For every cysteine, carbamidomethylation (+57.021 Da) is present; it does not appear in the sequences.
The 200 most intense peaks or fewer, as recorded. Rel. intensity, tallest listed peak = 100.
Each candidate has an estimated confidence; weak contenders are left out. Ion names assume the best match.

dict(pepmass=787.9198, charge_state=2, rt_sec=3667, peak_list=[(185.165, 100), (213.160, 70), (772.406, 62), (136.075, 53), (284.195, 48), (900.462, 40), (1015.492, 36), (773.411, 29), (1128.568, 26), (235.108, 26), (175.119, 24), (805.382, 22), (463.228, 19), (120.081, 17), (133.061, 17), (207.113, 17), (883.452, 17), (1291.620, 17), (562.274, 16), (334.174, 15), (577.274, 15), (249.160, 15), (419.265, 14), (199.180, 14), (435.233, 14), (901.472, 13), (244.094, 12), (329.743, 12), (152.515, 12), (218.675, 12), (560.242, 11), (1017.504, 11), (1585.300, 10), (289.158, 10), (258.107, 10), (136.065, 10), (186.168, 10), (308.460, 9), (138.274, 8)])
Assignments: 175.119 (y1 +R) | 289.158 (y2 +N) | 562.274 (y4 +SW) | 772.406 (y6 +PL) | 900.462 (y7 +Q) | 1015.492 (y8 +D) | 1128.568 (y9 +L) | 1291.620 (y10 +Y) | 213.160 (b2 +IV) | 284.195 (b3 +A) | 883.452 (b8-NH3) | 185.165 (a2) | 207.113 (int AY-CO) | 235.108 (int AY) | 334.174 (int VAY) | 136.075 (immonium Y) | 186.168 (a2 isotope) | 773.411 (y6 isotope) | 901.472 (y7 isotope)
Call: IVAYLDQPLSWNR
ID confidence: almost certain, 99%
Chemical formula: C73H111N19O20 | Calculated mass: 1573.8253 Da | Intensity explained: 71% | Protein: chitinase (PROFUN_01353, A0A2P6NZW6) | Position in protein: 156-168 | Precursor neutral mass: 1573.825 Da

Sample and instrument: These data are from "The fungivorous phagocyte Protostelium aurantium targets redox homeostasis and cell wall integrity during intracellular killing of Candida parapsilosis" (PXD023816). The study covers Lodderomyces parapsilosis and Planoprotostelium fungivorum. The sample: material: amoeba trophozoite cytoplasmic granules; medium: 2 mM phosphate buffer with Candida parapsilosis as food; extract: 2% acetic acid extract of membrane pellet, 10 kDa concentrated. The proteins were cleaved with trypsin. Which instrument? Q Exactive HF.